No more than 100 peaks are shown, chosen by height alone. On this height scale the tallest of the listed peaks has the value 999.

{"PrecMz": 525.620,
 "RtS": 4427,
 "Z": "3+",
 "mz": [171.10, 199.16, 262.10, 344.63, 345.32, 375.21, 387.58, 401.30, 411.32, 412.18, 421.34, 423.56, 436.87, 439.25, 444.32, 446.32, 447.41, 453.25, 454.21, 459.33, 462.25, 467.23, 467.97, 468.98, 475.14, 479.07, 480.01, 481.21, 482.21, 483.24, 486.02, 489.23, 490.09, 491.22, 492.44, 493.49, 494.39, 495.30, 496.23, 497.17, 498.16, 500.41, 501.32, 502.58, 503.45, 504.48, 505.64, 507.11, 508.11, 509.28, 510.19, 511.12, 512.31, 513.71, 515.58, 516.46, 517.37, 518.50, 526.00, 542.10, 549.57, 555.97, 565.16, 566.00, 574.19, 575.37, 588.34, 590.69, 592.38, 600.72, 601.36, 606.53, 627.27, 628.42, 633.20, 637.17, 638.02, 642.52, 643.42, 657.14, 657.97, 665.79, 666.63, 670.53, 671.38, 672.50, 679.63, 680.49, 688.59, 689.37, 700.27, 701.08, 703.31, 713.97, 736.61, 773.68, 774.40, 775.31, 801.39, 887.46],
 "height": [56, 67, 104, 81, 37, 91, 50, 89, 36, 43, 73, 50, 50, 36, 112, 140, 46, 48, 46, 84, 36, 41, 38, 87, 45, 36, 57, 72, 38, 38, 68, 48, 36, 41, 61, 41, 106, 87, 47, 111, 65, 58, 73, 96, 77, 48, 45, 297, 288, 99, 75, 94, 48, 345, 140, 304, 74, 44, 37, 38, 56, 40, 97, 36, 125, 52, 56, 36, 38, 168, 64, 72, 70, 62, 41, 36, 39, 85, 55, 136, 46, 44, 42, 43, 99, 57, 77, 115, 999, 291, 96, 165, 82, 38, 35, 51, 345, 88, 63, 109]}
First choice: VVFLEDALNQAIDK
Certainty: almost certain, 99%
Other possibilities: none
PTMs: none
Chemical formula: C71H115N17O23
Theoretical neutral mass: 1573.8352 Da
Matched intensity: 36%
Bonds covered: 10 of 13
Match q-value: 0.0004
Protein match: Arginine--tRNA ligase (argS, Q189Q7)
Organism: Clostridioides difficile
Precursor neutral mass: 1573.838 Da
Order taken from the database: F3-L4, D13-K14
Fragment assignments: y6 or y12^2 at 688.59 | b7 at 774.40 | b11^2 at 600.72 | y4 at 446.32 | y5 at 574.19 | b8^2 at 444.32 | b8 at 887.46 | y9^2 at 494.39 | y2 at 262.10 | y6-NH3 at 671.38 | b10^2 at 565.16 | y3 at 375.21 | y7^2 at 401.30 | b7 13C at 775.31 | b4 at 459.33 | b6 at 703.31 | y6^2 at 344.63 | b2 at 199.16 | y7 at 801.39 | y6-NH3 13C at 672.50 | b5 at 588.34 | y5 13C at 575.37 | y4 13C at 447.41

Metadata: The specimen is from Clostridioides difficile 630. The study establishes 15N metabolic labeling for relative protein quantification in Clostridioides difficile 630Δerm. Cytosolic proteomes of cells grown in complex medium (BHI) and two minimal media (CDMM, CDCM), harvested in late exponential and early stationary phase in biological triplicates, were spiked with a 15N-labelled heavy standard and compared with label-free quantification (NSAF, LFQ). Sample conditions: strain: 630Δerm; material: cells; extract: cytosolic protein fraction; medium: brain heart infusion (BHI) complex medium; time: early stationary phase; internal standard: 15N-labelled cells grown on 15N-CDCM. Proteolysis: trypsin. Peptides were fragmented with CID and the spectra were recorded on LTQ Orbitrap Velos. Low-resolution MS/MS; allow 0.5 m/z on fragment masses.